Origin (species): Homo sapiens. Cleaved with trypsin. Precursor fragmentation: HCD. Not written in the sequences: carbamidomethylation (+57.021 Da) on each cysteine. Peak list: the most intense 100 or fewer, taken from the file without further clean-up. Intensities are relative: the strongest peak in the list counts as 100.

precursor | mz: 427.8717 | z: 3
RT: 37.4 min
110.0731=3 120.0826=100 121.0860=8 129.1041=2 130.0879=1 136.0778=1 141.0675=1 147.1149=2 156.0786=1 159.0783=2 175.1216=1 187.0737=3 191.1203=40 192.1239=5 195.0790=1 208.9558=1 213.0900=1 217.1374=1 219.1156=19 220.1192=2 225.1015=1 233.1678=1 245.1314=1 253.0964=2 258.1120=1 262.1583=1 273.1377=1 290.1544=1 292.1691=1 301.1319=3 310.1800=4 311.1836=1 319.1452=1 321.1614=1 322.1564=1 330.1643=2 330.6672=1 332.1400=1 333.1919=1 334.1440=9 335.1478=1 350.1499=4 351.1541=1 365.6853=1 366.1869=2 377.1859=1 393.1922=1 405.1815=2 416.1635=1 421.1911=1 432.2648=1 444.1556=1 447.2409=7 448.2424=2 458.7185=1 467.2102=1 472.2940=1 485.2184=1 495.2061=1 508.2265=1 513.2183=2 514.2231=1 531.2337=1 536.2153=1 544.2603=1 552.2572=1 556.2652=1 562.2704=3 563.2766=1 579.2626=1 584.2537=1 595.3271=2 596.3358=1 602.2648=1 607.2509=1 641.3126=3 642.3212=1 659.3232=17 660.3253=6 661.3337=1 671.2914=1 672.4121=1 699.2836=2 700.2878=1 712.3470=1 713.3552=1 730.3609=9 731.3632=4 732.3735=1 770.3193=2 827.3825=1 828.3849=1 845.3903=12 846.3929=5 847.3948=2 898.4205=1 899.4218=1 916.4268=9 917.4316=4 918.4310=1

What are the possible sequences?
1. FAFADAPN(deam)HYK, probability 0.99

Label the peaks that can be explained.
H immonium at 110.0731, F immonium at 120.0826, F immonium M+1 at 121.0860, y1-H2O at 129.1041, y1-NH3 at 130.0879, Y immonium at 136.0778, y1 at 147.1149, int AD-CO at 159.0783, int AD at 187.0737, a2 at 191.1203, a2 M+1 at 192.1239, int PN(deam) at 213.0900, b2 at 219.1156, b2 M+1 at 220.1192, int N(deam)H-CO at 225.1015, int N(deam)H at 253.0964, int ADA at 258.1120, int HY-CO at 273.1377, int AFA at 290.1544, y2-H2O at 292.1691, int HY at 301.1319, y2 at 310.1800, y2 M+1 at 311.1836, y5++ at 330.1643, y5++ M+1 at 330.6672, int FAD at 334.1440, int FAD M+1 at 335.1478, int PN(deam)H at 350.1499, int PN(deam)H M+1 at 351.1541, y6++ at 365.6853, b3 at 366.1869, int AFAD at 405.1815, int N(deam)HY at 416.1635, int APN(deam)H at 421.1911, y3 at 447.2409, y3 M+1 at 448.2424, y8++ at 458.7185, int PN(deam)HY at 513.2183, int PN(deam)HY M+1 at 514.2231, y4-H2O at 544.2603, b5 at 552.2572, y4 at 562.2704, y4 M+1 at 563.2766, y5 at 659.3232, y5 M+1 at 660.3253, y5 M+2 at 661.3337, y6 at 730.3609, y6 M+1 at 731.3632, y7-H2O at 827.3825, y7-H2O M+1 at 828.3849, y7 at 845.3903, y7 M+1 at 846.3929, y7 M+2 at 847.3948, y8-H2O at 898.4205, y8-H2O M+1 at 899.4218, y8 at 916.4268, y8 M+1 at 917.4316, y8 M+2 at 918.4310

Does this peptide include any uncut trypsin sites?
Zero.